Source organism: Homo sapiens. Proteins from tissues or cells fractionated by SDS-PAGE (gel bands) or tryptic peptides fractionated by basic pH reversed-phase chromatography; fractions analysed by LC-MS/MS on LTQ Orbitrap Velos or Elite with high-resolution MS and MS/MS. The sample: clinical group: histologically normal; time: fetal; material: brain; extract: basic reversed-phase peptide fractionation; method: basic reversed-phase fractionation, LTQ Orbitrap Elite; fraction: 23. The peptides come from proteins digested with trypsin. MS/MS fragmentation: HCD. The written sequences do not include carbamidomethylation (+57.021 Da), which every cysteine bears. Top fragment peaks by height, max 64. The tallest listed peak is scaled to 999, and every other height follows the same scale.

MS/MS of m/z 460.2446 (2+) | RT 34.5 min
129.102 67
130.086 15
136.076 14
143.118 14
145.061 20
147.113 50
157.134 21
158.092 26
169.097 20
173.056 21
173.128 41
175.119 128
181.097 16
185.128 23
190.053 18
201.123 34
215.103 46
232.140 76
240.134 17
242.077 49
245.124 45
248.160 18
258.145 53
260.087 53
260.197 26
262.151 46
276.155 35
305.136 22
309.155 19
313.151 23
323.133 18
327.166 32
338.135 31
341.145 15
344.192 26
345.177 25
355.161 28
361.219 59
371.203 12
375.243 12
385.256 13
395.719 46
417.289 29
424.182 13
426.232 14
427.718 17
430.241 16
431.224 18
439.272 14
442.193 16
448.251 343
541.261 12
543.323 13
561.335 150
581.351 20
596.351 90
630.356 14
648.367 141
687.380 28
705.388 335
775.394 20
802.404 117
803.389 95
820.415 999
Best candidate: VN[+0.9840]GSLSVSR
Estimated confidence: 99%
Modified residues: deamidation on N2
Monoisotopic mass: 918.4771 Da
Matched intensity: 77%
Bonds covered: 8 of 8
Protein match: Protein phosphatase 1E (PPM1E, Q8WY54)
Residues: 393-401
Order not fixed by the main ion series: none
Peak assignments:
175.119 y1+
262.151 y2+
361.219 y3+
448.251 y4+
561.335 y5+
648.367 y6+
705.388 y7+
820.415 y8+
215.103 b2+
158.092 y1-NH3+
245.124 y2-NH3+
344.192 y3-NH3+
430.241 y4-H2O+
431.224 y4-NH3+
543.323 y5-H2O+
630.356 y6-H2O+
687.380 y7-H2O+
802.404 y8-H2O+
803.389 y8-NH3+
341.145 b4-H2O+
541.261 b6-H2O+
145.061 int(GS)
173.056 int(N[+0.9840]G)
173.128 int(SL-CO)
201.123 int(SL)
240.134 int(GSL-H2O)
242.077 int(N[+0.9840]GS-H2O)
258.145 int(GSL)
260.087 int(N[+0.9840]GS)
345.177 int(GSLS)